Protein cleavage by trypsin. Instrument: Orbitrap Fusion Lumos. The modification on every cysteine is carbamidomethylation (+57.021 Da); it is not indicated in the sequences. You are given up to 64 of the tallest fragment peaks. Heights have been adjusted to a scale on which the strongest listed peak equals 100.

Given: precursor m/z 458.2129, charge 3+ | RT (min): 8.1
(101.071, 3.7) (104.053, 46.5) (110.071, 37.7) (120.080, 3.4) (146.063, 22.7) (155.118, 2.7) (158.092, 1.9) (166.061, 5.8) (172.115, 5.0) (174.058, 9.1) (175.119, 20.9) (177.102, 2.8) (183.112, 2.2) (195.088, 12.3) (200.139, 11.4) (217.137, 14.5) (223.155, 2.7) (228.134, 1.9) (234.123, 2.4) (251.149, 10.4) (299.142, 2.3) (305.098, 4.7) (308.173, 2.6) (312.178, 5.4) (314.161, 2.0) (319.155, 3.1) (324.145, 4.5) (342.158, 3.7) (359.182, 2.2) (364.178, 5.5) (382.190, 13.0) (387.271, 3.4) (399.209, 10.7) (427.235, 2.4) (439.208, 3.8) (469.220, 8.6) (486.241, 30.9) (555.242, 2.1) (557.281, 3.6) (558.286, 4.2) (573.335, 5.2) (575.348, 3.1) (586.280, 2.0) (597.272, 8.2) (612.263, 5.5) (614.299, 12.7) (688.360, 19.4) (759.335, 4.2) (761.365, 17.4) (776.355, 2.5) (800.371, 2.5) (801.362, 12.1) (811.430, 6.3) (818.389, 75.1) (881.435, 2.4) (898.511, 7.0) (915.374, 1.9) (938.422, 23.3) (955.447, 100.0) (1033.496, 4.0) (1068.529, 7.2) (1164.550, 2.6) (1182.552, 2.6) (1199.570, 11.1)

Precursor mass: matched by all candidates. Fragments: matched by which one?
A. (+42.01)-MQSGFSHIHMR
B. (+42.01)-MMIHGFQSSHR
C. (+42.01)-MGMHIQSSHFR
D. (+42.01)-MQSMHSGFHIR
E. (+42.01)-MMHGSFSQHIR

B = (+42.01)-MMIHGFQSSHR. Totals of matched b and y ions: 3 for A, 15 for B, 5 for C, 3 for D and 5 for E.

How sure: 99%
Marked peaks:
* 101.071 = Q immonium
* 104.053 = M immonium
* 110.071 = H immonium
* 120.080 = F immonium
* 146.063 = a1
* 158.092 = y1-NH3
* 174.058 = b1
* 175.119 = y1
* 195.088 = internal HG
* 223.155 = internal IH-CO
* 251.149 = internal IH
* 299.142 = y5-NH3++
* 305.098 = b2
* 308.173 = internal IHG
* 312.178 = y2
* 319.155 = y8+++
* 342.158 = internal HGF
* 382.190 = internal MIH
* 399.209 = y3
* 439.208 = internal MIHG
* 486.241 = y4
* 555.242 = b4
* 597.272 = y5-NH3
* 612.263 = b5
* 614.299 = y5
* 759.335 = b6
* 761.365 = y6
* 800.371 = y7-H2O
* 801.362 = y7-NH3
* 818.389 = y7
* 938.422 = y8-NH3
* 955.447 = y8
* 1068.529 = y9
* 1182.552 = y10-NH3
* 1199.570 = y10